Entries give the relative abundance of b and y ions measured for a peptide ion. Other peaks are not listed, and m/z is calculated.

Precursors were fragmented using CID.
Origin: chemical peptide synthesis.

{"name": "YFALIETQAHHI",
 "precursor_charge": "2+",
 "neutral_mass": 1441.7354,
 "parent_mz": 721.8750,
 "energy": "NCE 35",
 "ms2": [[269.16, 8, "y2"], [311.14, 29, "b2"], [353.69, 1, "y6^2"], [382.18, 48, "b3"], [406.22, 8, "y3"], [418.21, 1, "y7^2"], [474.75, 7, "y8^2"], [477.26, 13, "y4"], [495.26, 30, "b4"], [531.29, 12, "y9^2"], [566.81, 49, "y10^2"], [605.32, 10, "y5"], [608.34, 15, "b5"], [640.34, 12, "y11^2"], [656.33, 19, "b11^2"], [706.36, 42, "y6"], [737.39, 4, "b6"], [835.41, 100, "y7"], [838.43, 5, "b7"], [948.49, 94, "y8"], [966.49, 5, "b8"], [1037.53, 4, "b9"], [1061.57, 26, "y9"], [1132.61, 25, "y10"], [1174.59, 10, "b10"], [1279.68, 1, "y11"], [1311.65, 1, "b11"]]}

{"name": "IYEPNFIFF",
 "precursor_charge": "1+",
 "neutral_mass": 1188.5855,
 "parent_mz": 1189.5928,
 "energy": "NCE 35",
 "ms2": [[406.20, 1, "b3"], [426.24, 1, "y3"], [503.25, 1, "b4"], [573.31, 3, "y4"], [617.29, 2, "b5"], [687.35, 1, "y5"], [764.36, 25, "b6"], [784.40, 63, "y6"], [877.45, 100, "b7"], [913.45, 14, "y7"], [1024.51, 71, "b8"], [1076.51, 1, "y8"]]}

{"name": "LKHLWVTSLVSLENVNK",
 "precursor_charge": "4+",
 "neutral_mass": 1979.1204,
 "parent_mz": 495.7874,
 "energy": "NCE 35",
 "ms2": [[147.11, 2, "y1"], [190.13, 1, "b3^2"], [237.64, 2, "y4^2"], [242.19, 1, "b2"], [259.83, 1, "b6^3"], [261.16, 7, "y2"], [293.51, 2, "b7^3"], [302.16, 4, "y5^2"], [322.52, 1, "b8^3"], [339.71, 2, "b5^2"], [358.70, 17, "y6^2"], [360.22, 8, "b9^3"], [360.22, 8, "y3"], [379.25, 2, "b3"], [389.24, 3, "b6^2"], [393.24, 22, "b10^3"], [402.22, 35, "y7^2"], [422.25, 8, "b11^3"], [439.77, 11, "b7^2"], [451.75, 12, "y8^2"], [459.95, 23, "b12^3"], [474.27, 72, "y4"], [483.28, 8, "b8^2"], [502.96, 6, "b13^3"], [508.29, 1, "y9^2"], [539.82, 88, "b9^2"], [540.98, 17, "b14^3"], [551.81, 4, "y10^2"], [574.00, 7, "b15^3"], [580.32, 8, "y15^3"], [589.36, 100, "b10^2"], [602.33, 4, "y11^2"], [603.31, 58, "y5"], [612.01, 14, "b16^3"], [623.02, 7, "y16^3"], [632.87, 63, "b11^2"], [651.87, 5, "y12^2"], [678.41, 3, "b5"], [689.42, 24, "b12^2"], [716.39, 11, "y6"], [744.91, 2, "y13^2"], [753.94, 7, "b13^2"], [777.48, 1, "b6"], [803.43, 24, "y7"], [810.96, 13, "b14^2"], [860.49, 2, "b15^2"], [878.52, 1, "b7"], [902.49, 1, "y8"], [917.51, 1, "b16^2"], [965.56, 1, "b8"], [1078.64, 1, "b9"], [1102.61, 1, "y10"]]}

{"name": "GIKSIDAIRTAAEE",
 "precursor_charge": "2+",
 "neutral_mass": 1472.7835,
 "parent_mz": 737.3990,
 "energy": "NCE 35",
 "ms2": [[277.10, 2, "y2"], [299.21, 3, "b3"], [343.20, 1, "b7^2"], [348.14, 3, "y3"], [386.24, 8, "b4"], [395.21, 1, "y7^2"], [419.18, 2, "y4"], [477.79, 2, "b9^2"], [488.24, 1, "y9^2"], [499.32, 12, "b5"], [520.22, 5, "y5"], [528.31, 3, "b10^2"], [563.83, 11, "b11^2"], [588.30, 2, "y11^2"], [599.35, 13, "b12^2"], [614.35, 32, "b6"], [652.35, 77, "y12^2"], [663.87, 100, "b13^2"], [676.33, 43, "y6"], [685.39, 8, "b7"], [708.89, 10, "y13^2"], [789.41, 21, "y7"], [798.47, 14, "b8"], [860.45, 58, "y8"], [954.57, 17, "b9"], [975.47, 59, "y9"], [1055.62, 4, "b10"], [1088.56, 31, "y10"], [1126.66, 13, "b11"], [1175.59, 71, "y11"], [1197.69, 15, "b12"], [1303.69, 3, "y12"], [1326.74, 2, "b13"]]}